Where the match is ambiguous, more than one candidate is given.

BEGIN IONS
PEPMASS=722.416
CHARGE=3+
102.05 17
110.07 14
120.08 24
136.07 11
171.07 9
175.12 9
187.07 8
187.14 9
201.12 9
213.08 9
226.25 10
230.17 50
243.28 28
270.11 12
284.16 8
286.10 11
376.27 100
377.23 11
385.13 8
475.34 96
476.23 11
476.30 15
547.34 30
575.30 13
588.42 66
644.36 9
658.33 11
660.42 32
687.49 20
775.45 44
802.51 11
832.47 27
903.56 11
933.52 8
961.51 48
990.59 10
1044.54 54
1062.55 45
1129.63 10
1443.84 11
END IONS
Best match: [TMT6plex]-FVALDGETLSTDVLVK[TMT6plex]
Conf.: almost certain, 99%
PTMs: a TMT 6/10/11-plex tag on the N-terminus and a TMT 6/10/11-plex tag on K16 | Chemical formula: C93[13C]8H167N19[15N]2O30 | Calculated monoisotopic mass: 2164.2397 Da | Bonds covered: 15 of 15 | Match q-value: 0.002 | Source protein: Histidine ammonia-lyase (NEMVEDRAFT_v1g160941, A7RNI1) | Position in protein: 113-128 | Order not shown by the fragments: none
Fragment matches:
376.27,y1
475.34,y2
588.42,y3
1044.54,b8-H2O
230.17,tag ion
961.51,b7
1062.55,b8
775.45,b5
660.42,b4
547.34,b3
832.47,b6
120.08,Imm-F
687.49,y4
102.05,Imm-E
476.30,b2
377.23,b1
802.51,y5
903.56,y6
990.59,y7
201.12,LS internal
187.07,GE internal
933.52,a7

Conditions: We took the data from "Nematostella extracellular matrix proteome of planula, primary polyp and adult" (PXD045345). Sample source (organism): Nematostella vectensis. Sample conditions: material: decellularized mesoglea (extracellular matrix). Proteolytic enzyme: trypsin. Recorded on Q Exactive.